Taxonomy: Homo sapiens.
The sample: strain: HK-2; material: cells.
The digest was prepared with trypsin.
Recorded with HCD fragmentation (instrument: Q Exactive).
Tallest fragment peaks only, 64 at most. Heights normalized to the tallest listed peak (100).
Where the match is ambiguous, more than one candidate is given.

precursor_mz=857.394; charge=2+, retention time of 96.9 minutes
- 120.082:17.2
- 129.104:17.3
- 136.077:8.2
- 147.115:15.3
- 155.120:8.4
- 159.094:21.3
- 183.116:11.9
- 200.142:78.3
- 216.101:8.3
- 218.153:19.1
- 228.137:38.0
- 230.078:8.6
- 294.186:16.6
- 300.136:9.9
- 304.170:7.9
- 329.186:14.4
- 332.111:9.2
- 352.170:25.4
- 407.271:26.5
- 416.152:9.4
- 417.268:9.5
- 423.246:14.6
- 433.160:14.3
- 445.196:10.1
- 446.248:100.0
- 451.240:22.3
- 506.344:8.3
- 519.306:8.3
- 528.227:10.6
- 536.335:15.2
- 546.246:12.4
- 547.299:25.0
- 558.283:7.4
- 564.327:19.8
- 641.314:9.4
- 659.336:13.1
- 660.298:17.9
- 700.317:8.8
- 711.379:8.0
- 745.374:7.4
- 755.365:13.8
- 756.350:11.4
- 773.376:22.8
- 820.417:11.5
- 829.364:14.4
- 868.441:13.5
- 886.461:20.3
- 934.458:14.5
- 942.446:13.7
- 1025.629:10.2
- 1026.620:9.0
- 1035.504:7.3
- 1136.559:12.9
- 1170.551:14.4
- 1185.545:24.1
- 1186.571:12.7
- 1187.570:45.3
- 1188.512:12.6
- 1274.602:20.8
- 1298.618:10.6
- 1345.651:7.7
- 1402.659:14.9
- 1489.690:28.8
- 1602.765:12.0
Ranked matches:
- DNWLNELETYC[+57.0215]TR (80%)
- other (20%)
Neutral mass: 1712.773 Da
Explained peaks: y9 (1185.545); immonium W (159.094); y6 (829.364); y7 (942.446); y10 (1298.618); b3 (416.152); y5 (700.317); b2 (230.078); immonium Y (136.077)